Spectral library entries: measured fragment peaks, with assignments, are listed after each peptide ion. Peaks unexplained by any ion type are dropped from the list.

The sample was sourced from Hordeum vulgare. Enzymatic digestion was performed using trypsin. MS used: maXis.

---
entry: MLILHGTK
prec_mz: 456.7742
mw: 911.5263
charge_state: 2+
mz_array: [296.138, 305.184, 421.257, 424.235, 442.244, 555.328, 668.413]
intensity_array: [31, 42, 30, 24, 100, 66, 47]
annotation: ["internal HGT", "y3", "internal ILHG", "y4-H2O", "y4", "y5", "y6"]
Assignment confidence: highly likely

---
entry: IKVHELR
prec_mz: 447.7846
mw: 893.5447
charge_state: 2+
mz_array: [269.142, 288.205, 304.181, 341.262, 365.230, 366.181, 399.232, 417.247, 537.281, 554.308, 636.354, 653.377, 781.476]
intensity_array: [6, 64, 5, 12, 10, 23, 10, 39, 17, 87, 6, 100, 17]
annotation: ["y4-NH3++", "y2", "b5++", "b3", "internal KVH", "internal VHE", "y3-H2O", "y3", "y4-NH3", "y4", "y5-NH3", "y5", "y6"]
Assignment confidence: almost certain